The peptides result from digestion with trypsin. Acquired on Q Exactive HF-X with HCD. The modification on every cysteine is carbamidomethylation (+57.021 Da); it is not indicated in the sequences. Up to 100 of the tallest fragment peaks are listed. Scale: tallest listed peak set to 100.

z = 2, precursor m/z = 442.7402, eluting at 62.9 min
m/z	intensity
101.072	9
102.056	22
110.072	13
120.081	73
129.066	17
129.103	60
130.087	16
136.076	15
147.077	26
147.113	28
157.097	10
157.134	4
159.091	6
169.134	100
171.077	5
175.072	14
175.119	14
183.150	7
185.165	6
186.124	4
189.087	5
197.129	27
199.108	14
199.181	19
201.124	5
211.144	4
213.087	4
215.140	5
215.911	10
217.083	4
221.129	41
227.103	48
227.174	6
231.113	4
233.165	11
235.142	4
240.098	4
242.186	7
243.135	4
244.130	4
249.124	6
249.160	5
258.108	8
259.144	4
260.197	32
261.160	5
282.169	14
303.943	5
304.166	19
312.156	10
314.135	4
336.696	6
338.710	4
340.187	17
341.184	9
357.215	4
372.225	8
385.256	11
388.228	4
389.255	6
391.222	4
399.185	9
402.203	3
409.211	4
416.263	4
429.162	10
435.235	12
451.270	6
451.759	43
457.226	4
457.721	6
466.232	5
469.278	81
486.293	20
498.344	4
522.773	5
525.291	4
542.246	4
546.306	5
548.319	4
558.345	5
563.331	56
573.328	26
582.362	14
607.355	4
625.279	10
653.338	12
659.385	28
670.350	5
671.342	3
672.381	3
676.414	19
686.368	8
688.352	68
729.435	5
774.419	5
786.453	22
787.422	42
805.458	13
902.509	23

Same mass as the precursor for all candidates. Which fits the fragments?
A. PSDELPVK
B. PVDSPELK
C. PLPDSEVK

B, sequence PVDSPELK.

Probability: 99%
Fragment annotation:
immonium E: 102.056
y1-H2O: 129.103
y1-NH3: 130.087
y1: 147.113
a2: 169.134
b2: 197.129
y2-H2O: 242.186
y2: 260.197
b3: 312.156
SPE internal: 314.135
PEL internal: 340.187
b4: 399.185
DSPE internal: 429.162
y4: 486.293
y5: 573.328
b6: 625.279
y6: 688.352
y7: 787.422